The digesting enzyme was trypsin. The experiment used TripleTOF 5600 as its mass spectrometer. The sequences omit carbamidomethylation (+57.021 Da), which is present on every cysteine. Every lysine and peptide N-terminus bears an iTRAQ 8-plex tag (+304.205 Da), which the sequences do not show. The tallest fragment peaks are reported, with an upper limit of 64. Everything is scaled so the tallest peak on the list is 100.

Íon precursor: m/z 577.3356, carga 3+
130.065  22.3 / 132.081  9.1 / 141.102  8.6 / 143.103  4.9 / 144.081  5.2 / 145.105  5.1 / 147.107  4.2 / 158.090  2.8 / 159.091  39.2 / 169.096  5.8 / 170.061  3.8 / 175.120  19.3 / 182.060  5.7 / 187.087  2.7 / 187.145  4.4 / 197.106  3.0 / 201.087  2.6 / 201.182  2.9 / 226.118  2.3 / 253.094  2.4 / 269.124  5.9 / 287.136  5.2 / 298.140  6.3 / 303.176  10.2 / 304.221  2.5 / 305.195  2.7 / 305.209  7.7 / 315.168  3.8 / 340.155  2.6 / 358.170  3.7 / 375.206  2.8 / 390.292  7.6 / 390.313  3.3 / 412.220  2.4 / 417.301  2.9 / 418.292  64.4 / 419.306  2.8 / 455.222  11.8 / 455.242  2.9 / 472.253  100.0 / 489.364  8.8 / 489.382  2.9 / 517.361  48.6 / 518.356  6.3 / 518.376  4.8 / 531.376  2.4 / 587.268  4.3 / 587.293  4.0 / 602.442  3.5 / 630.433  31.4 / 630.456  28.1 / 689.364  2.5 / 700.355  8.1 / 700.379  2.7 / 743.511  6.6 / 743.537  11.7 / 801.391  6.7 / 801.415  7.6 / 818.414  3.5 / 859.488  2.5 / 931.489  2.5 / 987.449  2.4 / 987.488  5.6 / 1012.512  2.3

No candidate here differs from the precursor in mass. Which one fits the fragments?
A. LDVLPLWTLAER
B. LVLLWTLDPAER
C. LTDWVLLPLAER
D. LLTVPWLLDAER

LVLLWTLDPAER, listed as B. Matched b and y ions: 3 for A, 11 for B, 3 for C and 4 for D.

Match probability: 99%
Assignments: y4 (472.253), b1 (418.292), b2 (517.361), imm(W) (159.091), b3 (630.456), y1 (175.120), y4-NH3 (455.222), b4 (743.537), a2 (489.364), internal-PA-CO (141.102), y6 (700.355), y7 (801.415), internal-PAE (298.140), internal-PA (169.096), y8 (987.488), y2-NH3 (287.136), y5 (587.268), y3-NH3 (358.170), y3 (375.206), y1-NH3 (158.090), internal-AE (201.087)